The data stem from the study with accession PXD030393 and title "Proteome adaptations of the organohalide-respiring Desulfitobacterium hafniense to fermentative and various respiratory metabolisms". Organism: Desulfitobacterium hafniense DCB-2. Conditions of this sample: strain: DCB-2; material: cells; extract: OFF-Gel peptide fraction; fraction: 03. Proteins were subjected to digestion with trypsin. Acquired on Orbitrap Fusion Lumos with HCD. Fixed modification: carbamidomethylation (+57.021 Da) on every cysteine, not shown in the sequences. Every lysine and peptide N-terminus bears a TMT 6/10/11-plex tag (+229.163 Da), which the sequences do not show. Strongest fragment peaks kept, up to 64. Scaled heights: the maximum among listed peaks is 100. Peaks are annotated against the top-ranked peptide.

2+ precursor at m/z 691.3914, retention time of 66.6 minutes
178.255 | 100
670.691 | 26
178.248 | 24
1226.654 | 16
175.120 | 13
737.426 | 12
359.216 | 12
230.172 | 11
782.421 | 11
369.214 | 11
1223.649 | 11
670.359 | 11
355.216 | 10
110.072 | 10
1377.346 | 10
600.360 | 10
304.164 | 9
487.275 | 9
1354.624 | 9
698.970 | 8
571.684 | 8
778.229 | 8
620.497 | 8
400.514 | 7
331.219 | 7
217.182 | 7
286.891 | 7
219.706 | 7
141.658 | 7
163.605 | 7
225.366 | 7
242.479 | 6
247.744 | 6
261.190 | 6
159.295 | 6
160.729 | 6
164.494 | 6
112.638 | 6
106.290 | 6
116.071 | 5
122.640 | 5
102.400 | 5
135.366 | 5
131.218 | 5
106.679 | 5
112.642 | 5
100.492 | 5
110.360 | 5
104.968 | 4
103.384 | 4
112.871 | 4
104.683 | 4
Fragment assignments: 175.120 -> y1 +R, 304.164 -> y2 +E, 782.421 -> y6, 359.216 -> b1 +E, 487.275 -> b2 +Q, 600.360 -> b3 +L, 737.426 -> b4 +H, 369.214 -> b4++, 331.219 -> a1, 110.072 -> imm(H), 230.172 -> intact tag
Leading candidate: EQLHVLEER
Reliability: 99%
Matched intensity: 22%
Backbone bonds with an ion: 6 of 8
Source protein: ABC transporter related (Dhaf_2470, B8FU84)
Taxon: Desulfitobacterium hafniense